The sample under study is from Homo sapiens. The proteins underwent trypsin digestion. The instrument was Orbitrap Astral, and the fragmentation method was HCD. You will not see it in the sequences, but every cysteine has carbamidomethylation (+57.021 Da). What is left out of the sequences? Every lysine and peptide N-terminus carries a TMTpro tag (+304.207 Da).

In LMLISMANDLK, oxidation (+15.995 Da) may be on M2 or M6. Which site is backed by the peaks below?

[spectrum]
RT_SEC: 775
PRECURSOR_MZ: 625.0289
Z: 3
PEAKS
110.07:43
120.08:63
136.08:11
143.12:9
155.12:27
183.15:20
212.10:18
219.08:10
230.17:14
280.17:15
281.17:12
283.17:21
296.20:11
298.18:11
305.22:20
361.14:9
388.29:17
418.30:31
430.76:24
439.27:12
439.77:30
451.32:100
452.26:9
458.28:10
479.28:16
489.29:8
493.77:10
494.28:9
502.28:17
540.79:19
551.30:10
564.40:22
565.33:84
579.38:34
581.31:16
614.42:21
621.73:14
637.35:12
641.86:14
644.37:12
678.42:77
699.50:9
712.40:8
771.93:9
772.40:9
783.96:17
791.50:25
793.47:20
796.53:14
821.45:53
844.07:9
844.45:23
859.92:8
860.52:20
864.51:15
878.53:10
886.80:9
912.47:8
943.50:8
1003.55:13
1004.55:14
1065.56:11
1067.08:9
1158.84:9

LM[Oxidation]LISMANDLK, modified at M2. On the basis of b2 at 565.33, b3 at 678.42 and b4 at 791.50, the site that fits is M2, not M6.

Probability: 0.99
Ions assigned:
418.30 b1
451.32 y1
564.40 y2
565.33 b2
614.42 b3-CH4SO
678.42 b3
791.50 b4
793.47 y4
860.52 b5-H2O
864.51 y5
878.53 b5
1065.56 y7-NH3